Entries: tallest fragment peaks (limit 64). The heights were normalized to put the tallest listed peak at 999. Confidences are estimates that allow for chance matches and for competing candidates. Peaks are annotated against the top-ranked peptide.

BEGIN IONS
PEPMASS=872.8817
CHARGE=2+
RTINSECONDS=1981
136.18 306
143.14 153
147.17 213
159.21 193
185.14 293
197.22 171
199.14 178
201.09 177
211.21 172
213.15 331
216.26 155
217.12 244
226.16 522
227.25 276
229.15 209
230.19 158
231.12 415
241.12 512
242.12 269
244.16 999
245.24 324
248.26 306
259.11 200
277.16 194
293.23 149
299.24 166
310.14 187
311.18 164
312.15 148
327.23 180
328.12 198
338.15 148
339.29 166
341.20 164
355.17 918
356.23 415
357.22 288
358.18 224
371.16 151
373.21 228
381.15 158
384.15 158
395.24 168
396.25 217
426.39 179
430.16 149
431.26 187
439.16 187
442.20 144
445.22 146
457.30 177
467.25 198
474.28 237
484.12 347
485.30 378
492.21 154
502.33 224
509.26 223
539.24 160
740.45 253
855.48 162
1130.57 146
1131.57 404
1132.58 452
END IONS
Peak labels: y1 +K at 147.17, y2 +T at 248.26, y3 +F at 395.24, y4 +N at 509.26, y9 at 1130.57, b2 +EE at 259.11, b3 +N at 373.21, b4 +E at 502.33, b2-18 at 241.12, b3-18 at 355.17, b4-18 at 484.12, b4-17 at 485.30, a2 at 231.12, a4 at 474.28, y8^2 or y4-17 at 492.21
Best candidate: EENEIFEDTENFTK
Probability: 99%
Next best: none found
PTMs: none; Chemical formula: C75H109N17O31; Monoisotopic mass: 1743.7475 Da; Error: +0.7 ppm; Explained intensity: 29%; Cleavages seen: 8 of 13; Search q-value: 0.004; Protein's organism: Apis mellifera; Observed mass: 1743.749 Da; Stretches of unproven order: F6-E10

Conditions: The biological source of the sample is Apis mellifera. Digestion: trypsin. MS/MS on Orbitrap Exploris 240, fragmentation by HCD. MS2 resolution: low (0.5 m/z tolerance).